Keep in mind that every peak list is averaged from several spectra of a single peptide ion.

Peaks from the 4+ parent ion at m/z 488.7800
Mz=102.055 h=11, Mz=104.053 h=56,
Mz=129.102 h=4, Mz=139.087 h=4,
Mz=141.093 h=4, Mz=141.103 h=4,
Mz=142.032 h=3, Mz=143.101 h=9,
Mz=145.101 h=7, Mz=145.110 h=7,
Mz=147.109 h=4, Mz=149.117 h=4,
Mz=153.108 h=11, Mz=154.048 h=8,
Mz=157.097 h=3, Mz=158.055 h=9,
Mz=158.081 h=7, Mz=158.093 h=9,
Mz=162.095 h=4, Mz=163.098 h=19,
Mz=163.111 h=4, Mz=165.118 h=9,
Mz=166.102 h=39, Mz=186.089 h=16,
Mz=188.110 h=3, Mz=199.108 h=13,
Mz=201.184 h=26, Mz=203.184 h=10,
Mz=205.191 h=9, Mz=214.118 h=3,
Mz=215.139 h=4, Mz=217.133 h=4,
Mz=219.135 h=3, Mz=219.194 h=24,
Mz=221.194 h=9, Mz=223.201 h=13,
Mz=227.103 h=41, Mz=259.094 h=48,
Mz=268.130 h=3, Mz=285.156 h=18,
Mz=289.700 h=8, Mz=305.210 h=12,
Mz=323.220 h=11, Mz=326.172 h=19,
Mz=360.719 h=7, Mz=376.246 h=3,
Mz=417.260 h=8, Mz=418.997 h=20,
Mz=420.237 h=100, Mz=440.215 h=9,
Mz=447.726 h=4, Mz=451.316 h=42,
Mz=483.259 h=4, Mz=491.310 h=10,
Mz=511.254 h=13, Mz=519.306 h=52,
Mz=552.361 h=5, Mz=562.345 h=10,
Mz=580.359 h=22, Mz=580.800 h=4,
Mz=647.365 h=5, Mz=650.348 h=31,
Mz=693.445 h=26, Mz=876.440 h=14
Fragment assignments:
y1 +K(itraq8)	451.316
y2 +E	580.359
y3 +L	693.445
b1 +(itraq8)-D	420.237
b2 +V	519.306
b3 +M	650.348
b5 +PE	876.440
y2-H2O	562.345
a2	491.310
int VNA	285.156
int PEV	326.172
int PEVN	440.215
int PEVNA	511.254
imm E	102.055
imm M	104.053
whole tag	305.210
Match: (itraq8)-DVMPEVNAVLEK(itraq8)
Reliability: almost certain
Monoisotopic mass: 1951.0910 Da
Organism: Escherichia coli

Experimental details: Organism(s): Escherichia coli. Peptides were fragmented with HCD.